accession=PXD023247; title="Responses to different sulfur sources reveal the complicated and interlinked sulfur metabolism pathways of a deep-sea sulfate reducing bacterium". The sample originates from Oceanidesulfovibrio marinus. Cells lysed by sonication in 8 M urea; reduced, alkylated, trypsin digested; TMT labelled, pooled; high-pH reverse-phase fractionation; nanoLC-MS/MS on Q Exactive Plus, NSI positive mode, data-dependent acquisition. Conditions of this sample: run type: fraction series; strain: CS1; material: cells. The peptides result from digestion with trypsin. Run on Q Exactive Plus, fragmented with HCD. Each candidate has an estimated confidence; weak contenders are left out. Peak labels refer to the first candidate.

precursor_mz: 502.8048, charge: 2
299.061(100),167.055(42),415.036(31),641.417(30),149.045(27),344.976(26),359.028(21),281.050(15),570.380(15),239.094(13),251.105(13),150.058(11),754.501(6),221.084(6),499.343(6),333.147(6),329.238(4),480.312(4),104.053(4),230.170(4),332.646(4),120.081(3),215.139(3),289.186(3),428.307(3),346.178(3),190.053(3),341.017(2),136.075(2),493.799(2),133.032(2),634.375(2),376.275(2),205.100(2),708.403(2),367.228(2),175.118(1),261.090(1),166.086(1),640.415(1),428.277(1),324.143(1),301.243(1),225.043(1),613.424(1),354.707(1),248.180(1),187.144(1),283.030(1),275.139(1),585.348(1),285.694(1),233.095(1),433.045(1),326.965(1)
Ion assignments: 104.053 = immonium M | 150.058 = y1+ | 230.170 = cleaved tag | 233.095 = y2-H2O+ | 251.105 = y2+ | 301.243 = a1+ | 329.238 = b1+ | 346.178 = y3-H2O+ | 428.307 = b2+ | 493.799 = prec-H2O++ | 499.343 = b3+ | 570.380 = b4+ | 613.424 = a5+ | 641.417 = b5+ | 754.501 = b6+
Proposed peptide: (tmt)-VVAAALTM (prob. 99%)
Mods: a TMT 6/10/11-plex tag on the N-terminus | Elemental formula: C42[13C]4H82N9[15N]O12S | Theoretical neutral mass: 1003.5939 Da | Precursor mass error: +1.1 ppm | Explained intensity: 23% | Backbone bonds with an ion: 7 of 7 | Observed mass: 1003.595 Da | Peptide ends: one end was not made by the enzyme